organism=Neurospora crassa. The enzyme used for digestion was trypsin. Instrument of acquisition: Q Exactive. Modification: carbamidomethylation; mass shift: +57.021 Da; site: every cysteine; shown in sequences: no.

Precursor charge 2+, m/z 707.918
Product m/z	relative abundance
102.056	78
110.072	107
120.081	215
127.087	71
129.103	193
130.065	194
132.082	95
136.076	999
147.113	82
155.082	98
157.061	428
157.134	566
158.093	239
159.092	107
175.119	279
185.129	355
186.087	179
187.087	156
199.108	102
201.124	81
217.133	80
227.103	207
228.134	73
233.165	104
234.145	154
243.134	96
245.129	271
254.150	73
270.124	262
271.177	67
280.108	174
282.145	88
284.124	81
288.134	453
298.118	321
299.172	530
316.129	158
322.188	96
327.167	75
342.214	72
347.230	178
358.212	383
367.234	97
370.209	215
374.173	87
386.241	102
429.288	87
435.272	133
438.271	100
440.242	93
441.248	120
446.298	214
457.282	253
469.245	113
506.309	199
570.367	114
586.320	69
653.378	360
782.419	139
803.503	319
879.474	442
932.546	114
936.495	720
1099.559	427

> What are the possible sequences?
ALNALEPFIVLSK, very strong

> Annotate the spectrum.
157.134: a(2), 299.172: b(3), 358.212: internal PFI, 185.129: b(2), 803.503: y(7), 457.282: internal PFIV, 370.209: b(4), 120.081: imm. F, 446.298: y(4), 129.103: y(1)-18, 347.230: y(3), 234.145: y(2), 570.367: internal PFIVL, 932.546: y(8), 282.145: b(3)-17, 374.173: internal EPF, 147.113: y(1), 102.056: imm. E, 342.214: a(4), 271.177: a(3)

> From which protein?
COP9 signalosome complex subunit 7a (csn-7a, Q7SGS1), residues 6 to 18.

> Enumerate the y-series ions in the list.
y1, y2, y3, y4, y7 and y8.